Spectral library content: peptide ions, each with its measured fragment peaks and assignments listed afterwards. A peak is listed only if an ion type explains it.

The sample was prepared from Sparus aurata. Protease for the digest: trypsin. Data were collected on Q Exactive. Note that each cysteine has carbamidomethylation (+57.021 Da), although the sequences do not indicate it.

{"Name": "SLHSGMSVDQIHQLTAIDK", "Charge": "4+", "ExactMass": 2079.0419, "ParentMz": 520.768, "mzs": [147.1119, 173.1275, 201.1221, 262.1381, 338.1800, 375.2216, 428.2476, 463.2567, 464.2231, 482.2328, 547.3057, 575.3170, 613.2716, 641.3395, 660.3870, 682.2928, 700.3041, 788.4464, 925.5048], "intensities": [999, 374, 159, 714, 300, 198, 195, 340, 172, 208, 179, 232, 258, 684, 195, 524, 407, 308, 440], "ion": ["y1", "a2", "b2", "y2", "b3", "y3", "y4-H2O", "y8(2+)", "b5-H2O", "b5", "y5", "y10-NH3(2+)", "b6", "y11(2+)", "y6", "b7-H2O", "b7", "y7", "y8"]}
Confidence in the match: 0.99

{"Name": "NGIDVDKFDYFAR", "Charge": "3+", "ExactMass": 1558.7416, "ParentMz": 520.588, "mzs": [120.0805, 136.0752, 143.1173, 144.0762, 155.0444, 158.0918, 171.1120, 172.0709, 175.1183, 187.1069, 201.1225, 215.1017, 229.1171, 244.1281, 246.1552, 268.1279, 285.1543, 286.1385, 393.2225, 473.7408, 531.2545, 556.2855, 580.7881, 629.7928, 638.3011, 671.3117, 723.3515, 818.3792, 946.4737, 1061.5001], "intensities": [772, 424, 235, 289, 127, 85, 121, 773, 439, 587, 108, 175, 96, 324, 162, 122, 244, 136, 272, 275, 278, 689, 152, 89, 599, 685, 95, 999, 210, 379], "ion": ["immonium F", "immonium Y", "GI-CO internal", "a2", "b2-NH3", "y1-NH3", "GI internal", "b2", "y1", "DV-CO internal", "ID-CO internal", "DV internal", "ID internal", "DK internal", "y2", "b3-NH3", "b3", "GID internal", "y3", "y7(2+)", "y8(2+)", "y4", "y9(2+)", "y10-NH3(2+)", "y10(2+)", "y5", "y12(2+)", "y6", "y7", "y8"]}
Confidence in the match: 0.99

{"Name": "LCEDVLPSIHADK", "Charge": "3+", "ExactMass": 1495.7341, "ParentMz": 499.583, "mzs": [110.0711, 129.1017, 130.0857, 133.0424, 147.1120, 246.1258, 274.1205, 344.1434, 384.2036, 405.1051, 435.2327, 470.2336, 504.1734, 506.2719, 518.1892, 589.2621, 617.2563, 621.2957, 670.3492, 749.3904, 767.4003, 880.4838], "intensities": [727, 862, 326, 177, 472, 182, 256, 215, 304, 354, 124, 276, 186, 207, 226, 123, 134, 155, 212, 136, 999, 112], "ion": ["immonium H", "y1-H2O", "y1-NH3", "immonium C(cam)", "y1", "a2", "b2", "EDV internal", "y7(2+)", "CED internal", "PSIH internal", "y4", "CEDV internal", "PSIHA internal", "b4", "a5", "b5", "PSIHAD internal", "y6", "y7-H2O", "y7", "y8"]}
Confidence in the match: 0.99

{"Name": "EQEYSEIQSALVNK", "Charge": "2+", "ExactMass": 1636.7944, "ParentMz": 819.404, "mzs": [129.1019, 130.0859, 136.0753, 147.1122, 199.0704, 217.0813, 240.0968, 241.0808, 242.1490, 258.1076, 261.1547, 272.1593, 360.2224, 369.1392, 387.1496, 473.3071, 532.2018, 544.3440, 631.3741, 742.4080, 872.5161, 1001.5592, 1088.5912, 1251.6490, 1380.7021], "intensities": [652, 284, 659, 474, 120, 139, 999, 191, 316, 445, 619, 155, 212, 772, 195, 254, 223, 135, 348, 190, 367, 175, 544, 274, 195], "ion": ["y1-H2O", "y1-NH3", "immonium Y", "y1", "SE-H2O internal", "SE internal", "b2-H2O", "b2-NH3", "IQ internal", "b2", "y2", "SAL internal", "y3", "b3-H2O", "b3", "y4", "b4-H2O", "y5", "y6", "y7-NH3", "y8", "y9", "y10", "y11", "y12"]}
Confidence in the match: 0.99

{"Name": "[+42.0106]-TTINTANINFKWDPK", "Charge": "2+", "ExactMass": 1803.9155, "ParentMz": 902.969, "mzs": [129.1017, 130.0855, 147.1121, 159.0906, 226.1534, 227.1012, 244.1642, 245.1120, 330.2008, 340.1844, 358.1950, 545.2688, 934.4755, 1333.6866, 1447.7257, 1561.7543], "intensities": [673, 119, 284, 139, 138, 525, 999, 90, 93, 241, 127, 105, 111, 106, 146, 173], "ion": ["y1-H2O", "y1-NH3", "y1", "immonium W", "y2-H2O", "b2-H2O", "y2", "b2", "a3", "b3-H2O", "b3", "y4", "y7", "y11", "y12", "b13"]}
Confidence in the match: 0.99